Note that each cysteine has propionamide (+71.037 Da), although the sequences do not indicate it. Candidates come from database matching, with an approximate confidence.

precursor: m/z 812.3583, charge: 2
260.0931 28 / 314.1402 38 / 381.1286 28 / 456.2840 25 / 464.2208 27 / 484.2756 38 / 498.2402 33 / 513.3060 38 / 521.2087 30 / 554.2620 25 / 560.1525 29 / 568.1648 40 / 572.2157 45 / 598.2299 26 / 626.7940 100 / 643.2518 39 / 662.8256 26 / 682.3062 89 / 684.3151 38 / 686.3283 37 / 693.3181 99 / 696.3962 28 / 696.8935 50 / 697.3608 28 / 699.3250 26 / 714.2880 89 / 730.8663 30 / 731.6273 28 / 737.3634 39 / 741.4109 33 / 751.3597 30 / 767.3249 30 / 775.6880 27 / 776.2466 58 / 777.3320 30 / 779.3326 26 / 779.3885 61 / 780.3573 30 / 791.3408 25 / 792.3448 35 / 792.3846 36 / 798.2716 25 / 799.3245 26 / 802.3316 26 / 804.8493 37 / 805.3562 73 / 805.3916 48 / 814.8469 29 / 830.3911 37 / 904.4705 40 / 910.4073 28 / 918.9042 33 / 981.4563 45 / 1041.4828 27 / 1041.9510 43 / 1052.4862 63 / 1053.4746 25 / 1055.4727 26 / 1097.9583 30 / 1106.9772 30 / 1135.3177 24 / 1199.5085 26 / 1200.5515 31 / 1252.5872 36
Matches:
1) YGGM[Oxidation]FAAVEGAYEN[Deamidated]K: about even
Assigned peaks: 682.31 y6 | 714.29 b7 | 1052.49 y10 | 981.46 y9 | 572.22 b5 | 643.25 b6 | 780.36 p-CH4SO²⁺ | 910.41 y8

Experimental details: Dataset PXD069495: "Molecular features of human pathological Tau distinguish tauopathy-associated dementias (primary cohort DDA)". The origin of the sample is Homo sapiens. Experimental condition: material: cerebral cortex; clinical group: chronic traumatic encephalopathy; extract: sarkosyl-insoluble fraction. Cleavage enzyme: trypsin. For these measurements the instrument was timsTOF Pro.